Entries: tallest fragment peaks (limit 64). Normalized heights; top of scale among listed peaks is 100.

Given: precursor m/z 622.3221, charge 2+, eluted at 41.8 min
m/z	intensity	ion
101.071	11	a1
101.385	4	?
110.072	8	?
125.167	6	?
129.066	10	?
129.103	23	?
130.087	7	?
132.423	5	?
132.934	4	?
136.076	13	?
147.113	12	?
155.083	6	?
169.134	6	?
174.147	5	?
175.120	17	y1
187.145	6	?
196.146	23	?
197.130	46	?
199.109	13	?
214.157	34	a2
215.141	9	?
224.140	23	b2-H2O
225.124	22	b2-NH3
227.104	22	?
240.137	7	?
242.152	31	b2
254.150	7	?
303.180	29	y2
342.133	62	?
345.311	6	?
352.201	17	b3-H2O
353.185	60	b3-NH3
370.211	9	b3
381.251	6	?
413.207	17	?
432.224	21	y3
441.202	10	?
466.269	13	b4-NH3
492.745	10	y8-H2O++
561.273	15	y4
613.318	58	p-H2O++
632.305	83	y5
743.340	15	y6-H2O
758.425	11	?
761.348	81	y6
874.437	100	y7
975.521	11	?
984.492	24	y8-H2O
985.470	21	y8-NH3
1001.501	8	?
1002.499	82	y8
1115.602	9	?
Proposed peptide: QLQLEAEEQR
Confidence: 99%
Molecular formula: C51H86N16O20 | Bond coverage: 8 of 9 | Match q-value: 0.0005 | Protein match: Leucine-rich repeat-containing protein 47 (LRRC47, Q8N1G4) | Stretches of unproven order: Q1-L2

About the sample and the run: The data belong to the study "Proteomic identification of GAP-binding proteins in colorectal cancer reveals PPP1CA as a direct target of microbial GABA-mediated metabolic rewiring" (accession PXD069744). The sample comes from Homo sapiens. Conditions of this sample: strain: RKO; material: cell lysate; health: colorectal cancer; treatment: glyceraldehyde 3-phosphate. For digestion, trypsin was used. How were the spectra acquired? On Orbitrap Fusion Lumos, using HCD.